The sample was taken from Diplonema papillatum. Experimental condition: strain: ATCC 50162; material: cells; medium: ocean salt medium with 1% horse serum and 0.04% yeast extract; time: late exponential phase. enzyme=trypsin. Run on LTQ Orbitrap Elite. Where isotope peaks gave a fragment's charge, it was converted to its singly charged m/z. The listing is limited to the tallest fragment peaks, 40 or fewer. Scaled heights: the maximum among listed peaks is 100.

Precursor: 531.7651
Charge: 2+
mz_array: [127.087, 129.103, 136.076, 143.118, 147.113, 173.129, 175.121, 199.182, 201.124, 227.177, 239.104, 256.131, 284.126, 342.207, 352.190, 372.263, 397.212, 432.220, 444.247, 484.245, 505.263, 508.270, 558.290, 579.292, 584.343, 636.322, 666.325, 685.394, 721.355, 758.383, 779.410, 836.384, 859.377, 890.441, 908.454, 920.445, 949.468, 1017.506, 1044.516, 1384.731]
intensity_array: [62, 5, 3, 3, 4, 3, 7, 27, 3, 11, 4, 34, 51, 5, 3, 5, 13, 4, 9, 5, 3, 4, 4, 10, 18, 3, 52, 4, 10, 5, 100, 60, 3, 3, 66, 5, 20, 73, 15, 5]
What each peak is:
y6+: 779.410
y7+: 908.454
a1+: 127.087
y5+: 666.325
b2+: 284.126
a2+: 256.131
b3+: 397.212
y4+: 579.292
y1+: 175.121
b4+: 484.245
y3+: 432.220
y7-H2O+: 890.441
int LS: 201.124
int LS-CO: 173.129
First choice: [+57.0215]-PELSFQER
Assignment confidence: 80%
Precursor neutral mass: 1061.516 Da